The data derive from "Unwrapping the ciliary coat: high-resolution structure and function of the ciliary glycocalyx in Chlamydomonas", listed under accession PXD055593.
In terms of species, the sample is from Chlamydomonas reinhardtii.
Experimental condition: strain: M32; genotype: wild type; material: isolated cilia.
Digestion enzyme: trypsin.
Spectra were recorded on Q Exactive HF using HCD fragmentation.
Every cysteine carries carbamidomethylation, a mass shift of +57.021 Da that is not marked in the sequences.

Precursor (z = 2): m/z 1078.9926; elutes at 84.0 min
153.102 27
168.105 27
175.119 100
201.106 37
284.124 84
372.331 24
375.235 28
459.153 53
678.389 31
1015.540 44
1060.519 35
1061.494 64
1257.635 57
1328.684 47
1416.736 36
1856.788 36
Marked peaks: 175.119 [y(1) +R], 678.389 [y(6)], 1015.540 [y(9) +AHE], 1257.635 [y(13)], 1328.684 [y(14) +A], 284.124 [b(3) +PAD], 1856.788 [y(19)-NH3], 459.153 [int. DPMD]
Best candidate: PADPMDDSAGGGAAHEGVALYR
Reliability: 90%
Intensity explained: 62%; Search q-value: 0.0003; Protein match: AAA+ ATPase domain-containing protein (CHLRE_16g685450v5, A0A2K3CUR8); Position in protein: 2355-2376; Stretches of unproven order: P1-D3, P4-S8, G10-A13, A14-E16, G17-Y21